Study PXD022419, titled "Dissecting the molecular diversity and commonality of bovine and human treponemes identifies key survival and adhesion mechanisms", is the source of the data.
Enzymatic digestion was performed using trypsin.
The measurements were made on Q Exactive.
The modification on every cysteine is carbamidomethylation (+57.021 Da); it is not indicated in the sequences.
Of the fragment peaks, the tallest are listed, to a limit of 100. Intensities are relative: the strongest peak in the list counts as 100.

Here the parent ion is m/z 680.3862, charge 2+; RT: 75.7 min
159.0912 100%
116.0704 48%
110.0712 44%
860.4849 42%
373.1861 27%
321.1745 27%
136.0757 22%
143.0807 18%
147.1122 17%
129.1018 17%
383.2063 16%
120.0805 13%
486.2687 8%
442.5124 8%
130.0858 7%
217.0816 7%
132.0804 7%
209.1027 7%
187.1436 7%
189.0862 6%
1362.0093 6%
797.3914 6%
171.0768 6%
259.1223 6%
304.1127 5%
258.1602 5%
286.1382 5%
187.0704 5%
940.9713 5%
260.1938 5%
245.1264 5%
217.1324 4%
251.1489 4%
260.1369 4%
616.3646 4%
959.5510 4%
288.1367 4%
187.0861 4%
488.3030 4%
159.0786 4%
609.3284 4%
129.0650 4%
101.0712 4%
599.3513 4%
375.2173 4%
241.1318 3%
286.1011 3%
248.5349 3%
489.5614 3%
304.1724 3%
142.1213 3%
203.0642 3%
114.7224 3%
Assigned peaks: 147.1122 (y1 +K) | 375.2173 (y3 +ID) | 488.3030 (y4 +L) | 616.3646 (y5 +Q) | 860.4849 (y7 +PF) | 959.5510 (y8 +V) | 129.1018 (y1-H2O) | 130.0858 (y1-NH3) | 383.2063 (b3-H2O) | 187.1436 (a2) | 373.1861 (int(PFQ)) | 486.2687 (int(PFQL)) | 599.3513 (int(PFQLI)) | 101.0712 (Q immonium) | 120.0805 (F immonium) | 159.0912 (W immonium)
Top candidate: ITWVPFQLIDK [99%]
Monoisotopic mass: 1358.7598 Da
Matched intensity: 47%
Bonds covered: 6 of 10
Precursor neutral mass: 1358.758 Da